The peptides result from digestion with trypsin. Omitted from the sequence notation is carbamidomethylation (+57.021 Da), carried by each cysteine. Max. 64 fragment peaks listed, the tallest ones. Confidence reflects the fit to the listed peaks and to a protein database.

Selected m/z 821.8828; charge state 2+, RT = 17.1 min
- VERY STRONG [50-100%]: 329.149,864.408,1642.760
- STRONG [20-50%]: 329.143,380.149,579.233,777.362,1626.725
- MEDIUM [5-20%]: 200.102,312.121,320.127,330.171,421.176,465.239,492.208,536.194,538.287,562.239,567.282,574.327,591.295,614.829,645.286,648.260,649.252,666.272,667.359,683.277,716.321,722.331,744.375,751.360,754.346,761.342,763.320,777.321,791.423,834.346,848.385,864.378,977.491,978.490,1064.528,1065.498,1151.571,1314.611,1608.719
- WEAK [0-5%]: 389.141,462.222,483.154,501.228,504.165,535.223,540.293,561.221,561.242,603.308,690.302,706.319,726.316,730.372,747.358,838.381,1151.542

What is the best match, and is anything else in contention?
AQEYSSISWDDTLK, probability 99%

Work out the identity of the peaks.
[(200.10, "b2"), (312.12, "b3-NH3"), (329.14, "b3"), (389.14, "internal SWD"), (492.21, "b4"), (561.22, "b5-H2O"), (567.28, "y10-H2O 2+"), (579.23, "b5"), (591.30, "y5"), (648.26, "b6-H2O"), (649.25, "b6-NH3"), (666.27, "b6"), (722.33, "y12 2+"), (761.34, "b7-H2O"), (777.36, "y6"), (848.39, "b8-H2O"), (864.41, "y7"), (977.49, "y8"), (1064.53, "y9"), (1151.57, "y10"), (1314.61, "y11"), (1642.76, "parent")]

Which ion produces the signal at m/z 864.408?
m/z 864.408 is labelled y7, which refers to the last 7 residues (SWDDTLK), charge 1+.